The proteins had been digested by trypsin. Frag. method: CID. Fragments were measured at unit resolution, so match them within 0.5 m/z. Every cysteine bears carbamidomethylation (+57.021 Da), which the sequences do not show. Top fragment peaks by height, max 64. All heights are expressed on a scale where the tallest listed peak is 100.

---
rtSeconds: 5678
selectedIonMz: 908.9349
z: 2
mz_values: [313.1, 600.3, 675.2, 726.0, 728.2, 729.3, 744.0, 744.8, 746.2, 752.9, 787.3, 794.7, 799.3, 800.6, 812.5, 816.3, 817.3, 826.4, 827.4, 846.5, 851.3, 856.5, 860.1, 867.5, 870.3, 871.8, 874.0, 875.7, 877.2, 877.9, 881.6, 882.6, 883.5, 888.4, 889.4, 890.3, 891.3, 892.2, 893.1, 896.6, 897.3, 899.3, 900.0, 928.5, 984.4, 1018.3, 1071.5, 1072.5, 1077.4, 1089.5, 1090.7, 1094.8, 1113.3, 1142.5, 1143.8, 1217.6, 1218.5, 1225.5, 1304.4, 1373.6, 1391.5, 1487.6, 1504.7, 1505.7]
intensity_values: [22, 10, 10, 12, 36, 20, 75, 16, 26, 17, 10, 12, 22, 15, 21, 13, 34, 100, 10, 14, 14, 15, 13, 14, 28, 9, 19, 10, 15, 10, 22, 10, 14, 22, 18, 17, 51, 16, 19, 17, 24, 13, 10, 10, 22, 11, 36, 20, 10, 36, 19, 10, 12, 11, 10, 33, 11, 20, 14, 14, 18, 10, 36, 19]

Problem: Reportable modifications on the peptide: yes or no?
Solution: The answer is no.

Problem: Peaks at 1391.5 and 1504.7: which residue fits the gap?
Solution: The residue matching the gap of 113.2 is leucine or isoleucine (L/I), residue mass 113.1.

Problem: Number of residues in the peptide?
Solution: A total of 19 residues.

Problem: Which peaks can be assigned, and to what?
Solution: [(313.1, "y2"), (600.3, "y5"), (675.2, "b6"), (728.2, "y7"), (746.2, "b7"), (799.3, "y8"), (816.3, "b8-NH3"), (870.3, "y9"), (900.0, "p-H2O++"), (984.4, "y11"), (1018.3, "b11"), (1071.5, "y12"), (1072.5, "y12 13C"), (1089.5, "b12"), (1142.5, "y13"), (1217.6, "b14"), (1218.5, "b14 13C"), (1373.6, "b16-H2O"), (1391.5, "b16"), (1487.6, "b17-NH3"), (1504.7, "b17"), (1505.7, "b17 13C")]

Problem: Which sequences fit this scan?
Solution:
1. WFGGNLASGGAAGASSLFF | secure

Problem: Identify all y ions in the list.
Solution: y2, y5, y7, y8, y9, y11, y12 and y13.

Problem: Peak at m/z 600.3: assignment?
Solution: The peak at m/z 600.3 belongs to y5, i.e. the last 5 residues (SSLFF), charge 1+.

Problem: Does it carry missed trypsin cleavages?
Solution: Zero missed sites.